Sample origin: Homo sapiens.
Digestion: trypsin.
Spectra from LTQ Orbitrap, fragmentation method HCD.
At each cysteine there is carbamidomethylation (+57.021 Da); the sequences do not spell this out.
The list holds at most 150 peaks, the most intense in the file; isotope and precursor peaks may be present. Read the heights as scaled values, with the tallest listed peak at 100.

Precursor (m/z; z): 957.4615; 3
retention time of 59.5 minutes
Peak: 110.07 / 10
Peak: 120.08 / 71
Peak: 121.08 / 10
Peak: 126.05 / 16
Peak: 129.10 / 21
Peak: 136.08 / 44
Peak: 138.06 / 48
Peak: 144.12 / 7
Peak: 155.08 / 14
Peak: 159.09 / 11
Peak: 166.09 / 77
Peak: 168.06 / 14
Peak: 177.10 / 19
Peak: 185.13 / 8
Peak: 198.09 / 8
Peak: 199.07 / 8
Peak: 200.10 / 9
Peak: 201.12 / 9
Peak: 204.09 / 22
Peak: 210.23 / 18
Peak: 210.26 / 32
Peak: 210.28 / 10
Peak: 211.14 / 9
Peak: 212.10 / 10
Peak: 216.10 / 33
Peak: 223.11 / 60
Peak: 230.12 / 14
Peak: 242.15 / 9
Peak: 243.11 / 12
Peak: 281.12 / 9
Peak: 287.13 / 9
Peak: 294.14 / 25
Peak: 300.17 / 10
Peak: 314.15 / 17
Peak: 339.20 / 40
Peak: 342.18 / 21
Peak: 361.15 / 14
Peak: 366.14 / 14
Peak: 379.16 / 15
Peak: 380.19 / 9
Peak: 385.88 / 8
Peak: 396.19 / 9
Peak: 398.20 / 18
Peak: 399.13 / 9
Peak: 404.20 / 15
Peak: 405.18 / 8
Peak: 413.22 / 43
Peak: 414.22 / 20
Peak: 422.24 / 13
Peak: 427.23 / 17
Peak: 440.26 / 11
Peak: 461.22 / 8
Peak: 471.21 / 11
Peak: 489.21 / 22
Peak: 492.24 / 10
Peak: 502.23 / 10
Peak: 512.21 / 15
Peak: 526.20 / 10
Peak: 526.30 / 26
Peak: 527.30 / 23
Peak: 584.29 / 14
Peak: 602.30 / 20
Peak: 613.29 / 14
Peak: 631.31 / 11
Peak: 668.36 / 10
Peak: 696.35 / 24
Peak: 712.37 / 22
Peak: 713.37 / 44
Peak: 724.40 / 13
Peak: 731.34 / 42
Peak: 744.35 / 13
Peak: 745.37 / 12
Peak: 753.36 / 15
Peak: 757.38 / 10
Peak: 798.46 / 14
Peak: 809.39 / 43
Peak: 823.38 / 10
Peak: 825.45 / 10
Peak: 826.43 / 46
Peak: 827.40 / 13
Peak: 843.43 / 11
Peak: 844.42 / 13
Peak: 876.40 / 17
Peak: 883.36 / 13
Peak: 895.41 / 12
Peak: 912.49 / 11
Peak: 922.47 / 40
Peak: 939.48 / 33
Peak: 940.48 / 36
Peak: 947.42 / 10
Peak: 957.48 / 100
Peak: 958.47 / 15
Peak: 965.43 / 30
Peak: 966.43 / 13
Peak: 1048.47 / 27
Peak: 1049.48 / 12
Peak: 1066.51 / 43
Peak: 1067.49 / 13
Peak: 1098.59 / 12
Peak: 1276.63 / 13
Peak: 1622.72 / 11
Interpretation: AGTCVLEYATPLQTLFAM(ox)SQYSQAGF
Chance of being right: 90%
PTMs: oxidation on M18 | Theoretical neutral mass: 2869.3303 Da | Explained intensity: 33% | Bonds covered: 9 of 25 | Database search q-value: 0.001 | Precursor neutral mass: 2869.363 Da | Termini: one end was not made by the enzyme
Peak identities: 166.09 y1+, 120.08 F immonium, 223.11 y2+, 136.08 Y immonium, 731.34 b7+, 339.20 int PLQ, 965.43 b9+, 1048.47 b10-H2O+, 294.14 y3+, 489.21 b5+, 602.30 b6+, 876.40 b8-H2O+, 379.16 int SQY, 584.29 b6-H2O+, 361.15 int SQY-H2O, 230.12 b3+, 1276.63 b12+, 966.43 b9+ iso1, 1049.48 b10-H2O+ iso1, 471.21 b5-H2O+, 526.20 int M(ox)SQY, 212.10 b3-H2O+, 121.08 F immonium iso1, 502.23 int CVLE, 947.42 b9-H2O+, 287.13 int SQA, 405.18 y4-NH3+, 461.22 a5+